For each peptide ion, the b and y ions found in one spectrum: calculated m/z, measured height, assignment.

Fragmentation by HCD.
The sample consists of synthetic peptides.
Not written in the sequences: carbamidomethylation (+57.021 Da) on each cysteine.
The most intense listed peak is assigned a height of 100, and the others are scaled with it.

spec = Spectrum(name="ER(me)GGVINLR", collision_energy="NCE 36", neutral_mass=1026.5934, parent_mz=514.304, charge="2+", msms=[
    (175.119,59,"y1"),
    (288.203,7,"y2"),
    (300.167,6,"b2"),
    (313.685,1,"b6²⁺"),
    (402.246,14,"y3"),
    (414.210,3,"b4"),
    (427.248,2,"b8²⁺"),
    (449.783,80,"y8²⁺"),
    (513.278,37,"b5"),
    (515.330,25,"y4"),
    (614.398,7,"y5"),
    (626.362,29,"b6"),
    (671.420,15,"y6"),
    (728.441,100,"y7"),
    (740.405,47,"b7"),
    (853.489,13,"b8")
])

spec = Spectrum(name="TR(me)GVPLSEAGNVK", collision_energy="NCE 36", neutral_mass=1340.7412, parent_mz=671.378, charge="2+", msms=[
    (147.113,56,"y1"),
    (246.181,33,"y2"),
    (360.224,11,"y3"),
    (363.219,5,"b7²⁺"),
    (417.246,23,"y4"),
    (427.740,39,"b8²⁺"),
    (428.262,41,"b4"),
    (463.259,24,"b9²⁺"),
    (488.283,28,"y5"),
    (491.769,21,"b10²⁺"),
    (548.791,6,"b11²⁺"),
    (598.325,12,"b12²⁺"),
    (638.398,38,"b6"),
    (704.357,10,"y7"),
    (725.430,23,"b7"),
    (854.473,84,"b8"),
    (914.494,27,"y9"),
    (925.510,22,"b9"),
    (982.532,67,"b10"),
    (1070.584,9,"y11"),
    (1096.575,100,"b11"),
    (1195.643,15,"b12")
])

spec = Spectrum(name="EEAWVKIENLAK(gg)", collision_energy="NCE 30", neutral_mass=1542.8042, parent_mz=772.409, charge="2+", msms=[
    (259.092,15,"b2"),
    (261.156,100,"y1"),
    (330.130,21,"b3"),
    (332.193,52,"y2"),
    (445.277,9,"y3"),
    (516.209,14,"b4"),
    (550.275,1,"b9²⁺"),
    (559.320,7,"y4"),
    (606.817,1,"b10²⁺"),
    (607.848,2,"y9²⁺"),
    (615.277,11,"b5"),
    (643.367,6,"y10²⁺"),
    (688.362,5,"y5"),
    (707.888,1,"y11²⁺"),
    (743.372,2,"b6"),
    (801.446,5,"y6"),
    (856.456,10,"b7"),
    (929.541,23,"y7"),
    (985.499,8,"b8"),
    (1028.610,19,"y8"),
    (1099.542,7,"b9"),
    (1212.626,6,"b10"),
    (1214.689,7,"y9"),
    (1283.663,9,"b11"),
    (1285.726,4,"y10")
])

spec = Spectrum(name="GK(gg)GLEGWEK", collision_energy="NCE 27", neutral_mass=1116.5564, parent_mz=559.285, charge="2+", msms=[
    (147.113,9,"y1"),
    (276.155,6,"y2"),
    (300.167,23,"b2"),
    (357.188,3,"b3"),
    (462.235,3,"y3"),
    (470.272,4,"b4"),
    (519.256,18,"y4"),
    (530.775,34,"y8²⁺"),
    (599.315,5,"b5"),
    (648.299,16,"y5"),
    (656.336,1,"b6"),
    (761.383,8,"y6"),
    (818.404,100,"y7"),
    (842.416,5,"b7"),
    (971.458,6,"b8")
])

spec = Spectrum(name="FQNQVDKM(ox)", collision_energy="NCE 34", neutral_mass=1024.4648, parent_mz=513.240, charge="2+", msms=[
    (166.053,40,"y1"),
    (276.134,88,"b2"),
    (294.148,52,"y2"),
    (390.177,14,"b3"),
    (409.175,70,"y3"),
    (508.244,45,"y4"),
    (518.236,10,"b4"),
    (617.304,5,"b5"),
    (636.302,13,"y5"),
    (732.331,7,"b6"),
    (750.345,100,"y6"),
    (878.404,11,"y7")
])

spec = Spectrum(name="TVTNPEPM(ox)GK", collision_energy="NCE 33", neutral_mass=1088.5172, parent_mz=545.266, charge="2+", msms=[
    (147.113,12,"y1"),
    (201.123,6,"b2"),
    (204.134,5,"y2"),
    (302.171,4,"b3"),
    (337.663,21,"y6²⁺"),
    (351.170,3,"y3"),
    (394.684,4,"y7²⁺"),
    (416.214,9,"b4"),
    (448.222,96,"y4"),
    (513.267,3,"b5"),
    (577.265,7,"y5"),
    (674.318,100,"y6"),
    (788.361,39,"y7")
])

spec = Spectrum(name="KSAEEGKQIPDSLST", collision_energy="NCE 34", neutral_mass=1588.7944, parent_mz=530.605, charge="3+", msms=[
    (120.066,100,"y1"),
    (207.098,62,"y2"),
    (287.171,19,"b3"),
    (416.214,6,"b4"),
    (486.261,19,"b9²⁺"),
    (545.257,6,"b5"),
    (592.301,12,"b11²⁺"),
    (602.278,6,"b6"),
    (619.293,12,"y6"),
    (635.817,25,"b12²⁺"),
    (692.359,6,"b13²⁺"),
    (730.373,12,"b7"),
    (858.432,6,"b8"),
    (971.516,12,"b9")
])

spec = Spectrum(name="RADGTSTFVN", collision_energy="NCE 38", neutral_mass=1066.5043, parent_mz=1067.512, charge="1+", msms=[
    (228.146,12,"b2"),
    (232.129,5,"y2"),
    (343.172,100,"b3"),
    (400.194,5,"b4"),
    (689.321,8,"b7"),
    (836.390,13,"b8"),
    (935.458,14,"b9")
])

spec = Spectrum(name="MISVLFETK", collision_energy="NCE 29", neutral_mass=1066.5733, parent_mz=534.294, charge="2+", msms=[
    (147.113,5,"y1"),
    (245.132,21,"b2"),
    (248.160,10,"y2"),
    (332.164,5,"b3"),
    (377.203,5,"y3"),
    (524.271,14,"y4"),
    (637.356,17,"y5"),
    (736.424,9,"y6"),
    (823.456,100,"y7"),
    (936.540,13,"y8")
])

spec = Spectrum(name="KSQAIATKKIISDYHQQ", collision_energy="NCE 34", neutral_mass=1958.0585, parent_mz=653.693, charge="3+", msms=[
    (147.076,87,"y1"),
    (216.134,26,"b2"),
    (275.135,48,"y2"),
    (288.132,22,"y4²⁺"),
    (344.193,13,"b3"),
    (412.194,87,"y3"),
    (415.230,22,"b4"),
    (478.798,61,"b9²⁺"),
    (528.314,35,"b5"),
    (535.340,48,"b10²⁺"),
    (566.293,26,"y9²⁺"),
    (575.257,87,"y4"),
    (591.882,9,"b11²⁺"),
    (599.351,30,"b6"),
    (690.284,22,"y5"),
    (692.912,9,"b13²⁺"),
    (700.399,30,"b7"),
    (716.383,9,"y12²⁺"),
    (772.925,13,"y13²⁺"),
    (774.443,22,"b14²⁺"),
    (777.316,91,"y6"),
    (808.444,13,"y14²⁺"),
    (828.494,57,"b8"),
    (842.973,35,"b15²⁺"),
    (890.400,100,"y7"),
    (907.002,13,"b16²⁺"),
    (915.989,30,"y16²⁺"),
    (1003.484,65,"y8"),
    (1131.579,30,"y9"),
    (1259.674,9,"y10"),
    (1360.722,9,"y11")
])

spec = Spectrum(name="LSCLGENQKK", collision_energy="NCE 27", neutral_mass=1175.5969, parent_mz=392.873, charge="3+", msms=[
    (147.113,8,"y1"),
    (201.123,10,"b2"),
    (259.158,1,"y4²⁺"),
    (275.208,5,"y2"),
    (352.190,11,"y6²⁺"),
    (361.154,5,"b3"),
    (403.266,2,"y3"),
    (408.732,18,"y7²⁺"),
    (488.748,47,"y8²⁺"),
    (517.309,10,"y4"),
    (532.264,100,"y9²⁺"),
    (646.352,6,"y5"),
    (703.373,68,"y6"),
    (816.457,38,"y7")
])

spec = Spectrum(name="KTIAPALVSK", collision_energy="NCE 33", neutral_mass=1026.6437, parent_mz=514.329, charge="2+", msms=[
    (147.113,13,"y1"),
    (230.150,14,"b2"),
    (234.145,40,"y2"),
    (307.697,5,"y6²⁺"),
    (333.213,19,"y3"),
    (343.234,6,"b3"),
    (348.226,1,"b7²⁺"),
    (414.271,9,"b4"),
    (446.297,11,"y4"),
    (517.334,4,"y5"),
    (582.361,9,"b6"),
    (614.387,100,"y6"),
    (685.424,59,"y7"),
    (695.445,21,"b7"),
    (794.513,12,"b8"),
    (798.508,62,"y8"),
    (881.545,12,"b9"),
    (899.556,67,"y9")
])

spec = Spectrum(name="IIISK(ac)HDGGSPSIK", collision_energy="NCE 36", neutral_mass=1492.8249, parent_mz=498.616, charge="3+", msms=[
    (147.113,60,"y1"),
    (227.175,59,"b2"),
    (260.197,24,"y2"),
    (347.229,9,"y3"),
    (444.282,54,"y4"),
    (449.225,91,"y9²⁺"),
    (525.783,2,"b10²⁺"),
    (531.314,7,"y5"),
    (534.278,45,"y10²⁺"),
    (577.794,100,"y11²⁺"),
    (588.335,8,"y6"),
    (634.336,90,"y12²⁺"),
    (645.357,67,"y7"),
    (690.878,16,"y13²⁺"),
    (760.384,96,"y8"),
    (897.442,93,"y9"),
    (1067.548,9,"y10"),
    (1154.580,21,"y11")
])